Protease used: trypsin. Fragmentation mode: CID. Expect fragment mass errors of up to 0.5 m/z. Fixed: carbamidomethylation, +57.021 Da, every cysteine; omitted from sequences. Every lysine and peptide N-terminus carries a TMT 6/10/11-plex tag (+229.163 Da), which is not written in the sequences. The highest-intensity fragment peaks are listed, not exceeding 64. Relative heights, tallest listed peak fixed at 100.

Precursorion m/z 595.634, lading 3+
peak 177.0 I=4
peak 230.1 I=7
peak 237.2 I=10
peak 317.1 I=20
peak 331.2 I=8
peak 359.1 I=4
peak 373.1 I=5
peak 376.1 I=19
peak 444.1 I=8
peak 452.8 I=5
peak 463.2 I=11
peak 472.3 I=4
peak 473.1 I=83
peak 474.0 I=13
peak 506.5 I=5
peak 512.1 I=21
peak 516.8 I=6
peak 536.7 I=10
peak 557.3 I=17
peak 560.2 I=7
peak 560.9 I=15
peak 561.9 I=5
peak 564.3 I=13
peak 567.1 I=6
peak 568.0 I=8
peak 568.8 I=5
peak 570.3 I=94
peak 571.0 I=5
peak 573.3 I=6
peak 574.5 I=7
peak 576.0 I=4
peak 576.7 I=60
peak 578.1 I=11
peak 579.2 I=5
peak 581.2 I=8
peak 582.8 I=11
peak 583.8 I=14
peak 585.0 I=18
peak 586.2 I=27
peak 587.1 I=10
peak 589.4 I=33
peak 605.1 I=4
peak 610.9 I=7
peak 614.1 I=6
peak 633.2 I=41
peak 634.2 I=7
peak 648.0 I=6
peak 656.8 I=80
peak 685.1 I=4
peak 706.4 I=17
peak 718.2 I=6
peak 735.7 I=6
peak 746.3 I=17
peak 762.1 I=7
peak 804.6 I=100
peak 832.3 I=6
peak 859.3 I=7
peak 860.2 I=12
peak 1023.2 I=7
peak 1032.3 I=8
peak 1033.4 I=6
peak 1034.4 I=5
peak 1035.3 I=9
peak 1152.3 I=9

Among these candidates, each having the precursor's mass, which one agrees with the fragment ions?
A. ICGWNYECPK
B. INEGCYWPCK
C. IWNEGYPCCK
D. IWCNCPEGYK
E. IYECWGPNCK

The answer is ICGWNYECPK, option A. How many b and y ions does each candidate match? 12 for A, 6 for B, 2 for C, 1 for D and 5 for E.

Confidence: secure
Peak annotations:
237.2  y2^2+
317.1  y3^2+
359.1  y1-17
376.1  y1
463.2  y5^2+
473.1  y2
474.0  y2 iso1
512.1  b6^2+
560.2  b3
576.7  b7^2+
589.4  precursor-18^3+
633.2  y3
634.2  y3 iso1
656.8  b8^2+
746.3  b4
860.2  b5
1152.3  b7